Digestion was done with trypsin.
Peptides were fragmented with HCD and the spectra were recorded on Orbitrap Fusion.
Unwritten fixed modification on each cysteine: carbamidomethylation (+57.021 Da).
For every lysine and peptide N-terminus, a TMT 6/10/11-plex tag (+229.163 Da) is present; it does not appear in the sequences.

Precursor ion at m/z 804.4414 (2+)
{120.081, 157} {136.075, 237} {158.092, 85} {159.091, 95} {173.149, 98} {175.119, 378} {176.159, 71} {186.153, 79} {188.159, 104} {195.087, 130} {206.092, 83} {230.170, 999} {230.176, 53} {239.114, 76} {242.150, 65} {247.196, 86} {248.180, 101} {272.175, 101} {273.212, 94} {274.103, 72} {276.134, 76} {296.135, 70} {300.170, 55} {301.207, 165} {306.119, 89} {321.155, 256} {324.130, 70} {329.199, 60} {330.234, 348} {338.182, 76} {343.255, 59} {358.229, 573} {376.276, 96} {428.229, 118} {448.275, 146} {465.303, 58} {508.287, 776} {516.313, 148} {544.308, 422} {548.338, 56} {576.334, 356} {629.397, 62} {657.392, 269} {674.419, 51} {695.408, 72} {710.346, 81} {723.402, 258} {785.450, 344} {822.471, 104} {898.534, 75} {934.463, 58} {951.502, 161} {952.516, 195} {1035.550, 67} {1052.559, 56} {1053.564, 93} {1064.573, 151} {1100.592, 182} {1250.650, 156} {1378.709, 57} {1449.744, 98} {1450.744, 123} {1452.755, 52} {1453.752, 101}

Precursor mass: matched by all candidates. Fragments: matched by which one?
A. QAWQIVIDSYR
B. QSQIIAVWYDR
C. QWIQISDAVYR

It is C, QWIQISDAVYR.

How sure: 0.99
Marked peaks:
230.170,tag ion
508.287,y4
358.229,b1
544.308,b2
175.119,y1
330.234,a1
785.450,b4
657.392,b3
321.155,y2-NH3
136.075,imm(Y)
1100.592,b7
1250.650,y10
1064.573,y9
516.313,a2
428.229,internal WIQ
272.175,internal WI-CO
159.091,imm(W)
158.092,y1-NH3
710.346,y6
338.182,y2
898.534,b5
274.103,internal SDA
242.150,internal IQ
629.397,a3
934.463,y8-NH3
300.170,internal WI